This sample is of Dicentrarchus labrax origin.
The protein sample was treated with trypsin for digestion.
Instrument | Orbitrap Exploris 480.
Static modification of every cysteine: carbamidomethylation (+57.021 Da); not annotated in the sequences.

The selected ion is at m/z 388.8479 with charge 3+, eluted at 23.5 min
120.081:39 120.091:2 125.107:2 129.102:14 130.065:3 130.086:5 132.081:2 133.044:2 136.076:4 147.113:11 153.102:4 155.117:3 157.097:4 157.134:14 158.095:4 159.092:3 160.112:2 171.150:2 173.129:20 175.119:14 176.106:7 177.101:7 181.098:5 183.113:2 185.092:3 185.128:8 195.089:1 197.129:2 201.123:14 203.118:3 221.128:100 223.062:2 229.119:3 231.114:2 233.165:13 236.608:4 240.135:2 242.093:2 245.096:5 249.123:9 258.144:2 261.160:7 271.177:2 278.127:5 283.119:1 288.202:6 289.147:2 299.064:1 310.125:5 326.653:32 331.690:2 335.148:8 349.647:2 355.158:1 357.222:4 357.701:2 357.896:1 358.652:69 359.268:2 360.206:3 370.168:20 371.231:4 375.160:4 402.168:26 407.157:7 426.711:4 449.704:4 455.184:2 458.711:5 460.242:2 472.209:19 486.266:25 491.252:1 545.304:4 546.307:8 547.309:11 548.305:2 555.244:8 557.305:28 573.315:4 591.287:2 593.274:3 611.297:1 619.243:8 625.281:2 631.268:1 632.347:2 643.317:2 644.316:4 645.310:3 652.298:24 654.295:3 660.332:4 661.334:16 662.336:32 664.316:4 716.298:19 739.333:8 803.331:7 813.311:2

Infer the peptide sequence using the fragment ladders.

For the precursor at m/z 388.8479 in charge state 3+, the neutral mass is 1163.522 Da.

y series (read from the C-terminus; start 19.018, water plus a proton):
y1 175.119: +156.101 = R
y2 335.148: +160.029 = C(+57.02)
y3 472.209: +137.061 = H
y4 619.243: +147.034 = M(+15.99)
y5 716.298: +97.055 = P
y6 803.331: +87.033 = S
What remains between the final y ion and the whole peptide (MH+)? 361.20 = a gap, left open

Together the steps give <361.20>SPM(+15.99)HCR, with each open stretch written as its mass.

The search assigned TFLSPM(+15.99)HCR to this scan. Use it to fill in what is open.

The gap of 361.20 is TFL, calculated 361.200.
Peptide mass: 1163.522 Da (calculated).

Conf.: 99%
Identified fragments: {"imm. F": 120.081, "imm. C(cam)": 133.044, "SP-CO internal": 157.097, "y1-NH3": 158.095, "LS-CO internal": 173.129, "y1": 175.119, "LS-H2O internal": 183.113, "SP internal": 185.092, "LS internal": 201.123, "a2": 221.128, "b2-H2O": 231.114, "FL-CO internal": 233.165, "y3(2+)": 236.608, "PM(+15.99) internal": 245.096, "b2": 249.123, "FL internal": 261.160, "y4-CH4SO(2+)": 278.127, "y4(2+)": 310.125, "y5-CH4SO(2+)": 326.653, "y2": 335.148, "y5(2+)": 358.652, "y6-CH4SO(2+)": 370.168, "y6(2+)": 402.168, "y7-CH4SO(2+)": 426.711, "y7-H2O(2+)": 449.704, "y3-NH3": 455.184, "y7(2+)": 458.711, "y3": 472.209, "y4-CH4SO": 555.244, "y4": 619.243, "y5-CH4SO": 652.298, "y5": 716.298, "y6-CH4SO": 739.333, "y6": 803.331}